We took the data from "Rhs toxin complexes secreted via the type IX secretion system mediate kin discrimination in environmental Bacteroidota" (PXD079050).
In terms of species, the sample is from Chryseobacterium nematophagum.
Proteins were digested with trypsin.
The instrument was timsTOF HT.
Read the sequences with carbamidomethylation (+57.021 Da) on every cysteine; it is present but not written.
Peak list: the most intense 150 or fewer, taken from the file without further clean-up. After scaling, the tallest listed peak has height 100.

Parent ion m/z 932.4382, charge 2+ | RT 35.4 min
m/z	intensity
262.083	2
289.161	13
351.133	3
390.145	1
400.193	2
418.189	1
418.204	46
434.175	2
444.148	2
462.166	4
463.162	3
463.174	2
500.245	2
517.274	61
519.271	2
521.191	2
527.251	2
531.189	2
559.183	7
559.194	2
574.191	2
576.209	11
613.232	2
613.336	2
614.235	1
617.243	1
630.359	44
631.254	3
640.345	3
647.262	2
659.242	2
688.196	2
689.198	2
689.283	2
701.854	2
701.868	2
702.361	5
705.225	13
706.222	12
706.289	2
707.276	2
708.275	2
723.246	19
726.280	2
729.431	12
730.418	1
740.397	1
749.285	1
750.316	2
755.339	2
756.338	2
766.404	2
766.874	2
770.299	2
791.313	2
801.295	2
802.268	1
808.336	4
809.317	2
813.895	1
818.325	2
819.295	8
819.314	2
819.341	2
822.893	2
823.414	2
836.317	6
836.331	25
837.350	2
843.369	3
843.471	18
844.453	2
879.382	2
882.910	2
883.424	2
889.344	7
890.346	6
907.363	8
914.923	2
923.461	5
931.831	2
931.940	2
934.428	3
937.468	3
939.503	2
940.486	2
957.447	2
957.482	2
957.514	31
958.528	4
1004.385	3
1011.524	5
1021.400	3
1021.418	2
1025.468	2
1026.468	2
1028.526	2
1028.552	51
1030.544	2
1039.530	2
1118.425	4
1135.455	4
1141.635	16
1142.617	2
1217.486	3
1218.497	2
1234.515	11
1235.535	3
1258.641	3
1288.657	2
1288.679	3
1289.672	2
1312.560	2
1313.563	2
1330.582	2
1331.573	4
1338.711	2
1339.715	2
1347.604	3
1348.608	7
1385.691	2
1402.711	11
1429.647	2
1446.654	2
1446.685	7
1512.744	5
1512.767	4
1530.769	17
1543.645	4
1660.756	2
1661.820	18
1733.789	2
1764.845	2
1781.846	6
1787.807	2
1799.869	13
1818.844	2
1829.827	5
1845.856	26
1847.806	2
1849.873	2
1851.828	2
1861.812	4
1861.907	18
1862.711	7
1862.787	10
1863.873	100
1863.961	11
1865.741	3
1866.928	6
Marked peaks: 1863.873 [precursor]; 517.274 [y4]; 1028.552 [y9]; 418.204 [y3]; 630.359 [y5]; 957.514 [y8]; 836.331 [b7]; 723.246 [b6]; 843.471 [y7]; 1661.820 [y14]; 1530.769 [y13]; 1141.635 [y10]; 289.161 [y2]; 729.431 [y6]; 1234.515 [b11]; 576.209 [b5]; 1402.711 [y12]; 907.363 [b8]; 819.295 [b7-NH3]; 559.183 [b5-NH3]; 1446.685 [b13]; 1011.524 [y9-NH3]; 808.336 [a7]; 1512.767 [y13-H2O]; 1118.425 [b10-NH3]; 1135.455 [b10]; 462.166 [b4]; 1021.400 [b9]; 1347.604 [b12]; 1004.385 [b9-NH3]; 843.369 [b8-CH4SO]; 1217.486 [b11-NH3]; 940.486 [y8-NH3]; 400.193 [y3-H2O]; 818.325 [b7-H2O]; 1218.497 [b11-NH3 iso1]; 939.503 [y8-H2O]; 463.174 [b4 iso1]; 1288.657 [y11]; 1330.582 [b12-NH3]; 1338.711 [y12-CH4SO]; 1385.691 [y12-NH3]; 1429.647 [b13-NH3]; 701.854 [y12^2+]; 613.336 [y5-NH3]; 500.245 [y4-NH3]; 822.893 [y14-NH3^2+]; 434.175 [a4]; 1339.715 [y12-CH4SO iso1]; 390.145 [internal QNM(+15.99)]
Sequence: SDMQNM(+15.99)IANNVIVENR
Confidence: 0.99
Calculated monoisotopic mass: 1862.8615 Da
Cleavages seen: 13 of 15
Stretches of unproven order: S1-D2, N15-R16